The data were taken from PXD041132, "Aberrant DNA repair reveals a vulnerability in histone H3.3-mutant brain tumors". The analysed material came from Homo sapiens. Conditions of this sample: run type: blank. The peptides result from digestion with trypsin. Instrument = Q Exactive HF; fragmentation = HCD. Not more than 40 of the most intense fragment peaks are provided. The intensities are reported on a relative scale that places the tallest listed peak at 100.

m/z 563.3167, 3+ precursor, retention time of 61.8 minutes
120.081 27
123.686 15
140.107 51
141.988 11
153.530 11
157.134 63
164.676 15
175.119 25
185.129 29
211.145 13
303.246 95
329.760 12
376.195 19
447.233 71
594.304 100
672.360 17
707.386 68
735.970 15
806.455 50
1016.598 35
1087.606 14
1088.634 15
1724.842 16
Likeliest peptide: ALESSIAPIVIFASNR [99%]
Modifications: none; Calculated mass: 1686.9305 Da; Precursor mass error: -1.3 ppm; Intensity explained: 66%; Bonds covered: 8 of 15
Marked peaks: 594.304: y5+; 447.233: y4+; 707.386: y6+; 157.134: a2+; 806.455: y7+; 1016.598: y9+; 185.129: b2+; 120.081: imm. F; 175.119: y1+; 376.195: y3+; 672.360: b7+; 211.145: internal PI